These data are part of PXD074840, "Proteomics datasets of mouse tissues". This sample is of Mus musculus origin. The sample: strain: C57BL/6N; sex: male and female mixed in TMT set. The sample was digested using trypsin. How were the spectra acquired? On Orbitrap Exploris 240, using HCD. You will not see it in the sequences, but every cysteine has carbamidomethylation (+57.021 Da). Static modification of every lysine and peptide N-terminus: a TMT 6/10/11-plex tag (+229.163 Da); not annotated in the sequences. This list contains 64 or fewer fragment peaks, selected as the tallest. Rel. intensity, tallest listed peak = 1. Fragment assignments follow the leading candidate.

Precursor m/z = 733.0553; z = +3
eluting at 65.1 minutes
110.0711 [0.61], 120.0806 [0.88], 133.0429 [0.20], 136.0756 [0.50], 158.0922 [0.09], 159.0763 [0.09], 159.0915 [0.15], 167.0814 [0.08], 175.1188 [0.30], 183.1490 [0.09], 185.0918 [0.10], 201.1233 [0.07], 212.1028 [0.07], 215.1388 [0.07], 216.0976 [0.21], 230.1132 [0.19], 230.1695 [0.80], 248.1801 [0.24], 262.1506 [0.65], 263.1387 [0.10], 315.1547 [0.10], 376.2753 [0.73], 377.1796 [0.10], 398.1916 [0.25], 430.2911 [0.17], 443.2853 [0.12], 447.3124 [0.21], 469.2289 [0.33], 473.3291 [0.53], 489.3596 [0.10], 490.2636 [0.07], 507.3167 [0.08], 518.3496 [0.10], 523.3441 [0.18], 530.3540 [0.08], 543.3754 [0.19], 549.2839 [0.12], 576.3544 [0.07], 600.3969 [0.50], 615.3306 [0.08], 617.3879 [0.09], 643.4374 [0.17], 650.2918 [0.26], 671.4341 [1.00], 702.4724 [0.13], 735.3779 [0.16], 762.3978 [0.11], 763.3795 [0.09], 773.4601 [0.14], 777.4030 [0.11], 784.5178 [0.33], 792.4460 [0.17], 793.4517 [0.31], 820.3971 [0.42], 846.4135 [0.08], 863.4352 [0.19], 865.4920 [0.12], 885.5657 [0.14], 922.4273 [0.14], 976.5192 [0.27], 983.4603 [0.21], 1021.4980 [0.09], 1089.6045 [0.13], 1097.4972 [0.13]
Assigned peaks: y1 at 175.1188, y2 at 262.1506, y3 at 377.1796, y4 at 490.2636, y5 at 650.2918, y6 at 763.3795, y7 at 820.3971, y8 at 983.4603, y9 at 1097.4972, b2 at 430.2911, b3 at 543.3754, b4 at 600.3969, b5 at 671.4341, b6 at 784.5178, b7 at 885.5657, y1-17 at 158.0922, a5 at 643.4374, imm C(cam) at 133.0429, imm Y at 136.0756, tag ion at 230.1695
First choice: SIIGAITNTNYGICLDSR (0.99)
Mass error: +1.3 ppm | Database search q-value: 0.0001 | From protein: Colipase (Clps, Q9CQC2) | Protein positions: 92-109 | Species: Mus musculus | Observed mass: 2196.144 Da | Order taken from the database: S1-I2, N8-T9